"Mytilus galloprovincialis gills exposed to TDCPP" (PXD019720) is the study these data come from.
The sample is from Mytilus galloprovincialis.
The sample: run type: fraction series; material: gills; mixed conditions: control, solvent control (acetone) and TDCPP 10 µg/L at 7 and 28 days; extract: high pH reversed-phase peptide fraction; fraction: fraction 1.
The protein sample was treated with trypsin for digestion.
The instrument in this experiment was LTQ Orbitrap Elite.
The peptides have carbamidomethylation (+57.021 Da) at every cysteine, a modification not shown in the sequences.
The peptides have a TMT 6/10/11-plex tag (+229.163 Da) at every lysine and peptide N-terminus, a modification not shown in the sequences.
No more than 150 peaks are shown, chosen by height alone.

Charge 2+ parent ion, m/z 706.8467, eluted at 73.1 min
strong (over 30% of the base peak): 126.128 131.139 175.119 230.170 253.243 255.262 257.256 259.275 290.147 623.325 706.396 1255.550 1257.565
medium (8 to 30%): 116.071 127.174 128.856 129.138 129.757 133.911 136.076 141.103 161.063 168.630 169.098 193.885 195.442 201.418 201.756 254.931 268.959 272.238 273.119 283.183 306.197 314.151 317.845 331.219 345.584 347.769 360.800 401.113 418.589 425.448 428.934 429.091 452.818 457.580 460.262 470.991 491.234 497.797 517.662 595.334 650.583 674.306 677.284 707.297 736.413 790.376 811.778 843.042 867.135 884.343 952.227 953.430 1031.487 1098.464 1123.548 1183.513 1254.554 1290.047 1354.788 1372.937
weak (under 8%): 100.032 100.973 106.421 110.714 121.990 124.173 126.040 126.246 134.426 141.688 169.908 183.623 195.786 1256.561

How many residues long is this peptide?
Residue count: 10.

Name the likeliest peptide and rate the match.
TEYLSNADDR (0.99)

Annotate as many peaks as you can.
- y1, 175.12
- y2, 290.15
- y6, 677.28
- y7, 790.38
- y8, 953.43
- b1, 331.22
- b2, 460.26
- b3, 623.33
- b4, 736.41
- b8, 1123.55
- y2-NH3, 273.12
- a3, 595.33
- Imm-Y, 136.08
- cleaved tag, 230.17
- reporter ion, 126.13
- reporter ion, 129.14
- reporter ion, 131.14

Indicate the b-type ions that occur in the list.
b1, b2, b3, b4 and b8.

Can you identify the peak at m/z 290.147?
It is y2 at m/z 290.147: the last 2 residues (DR), charge 1+.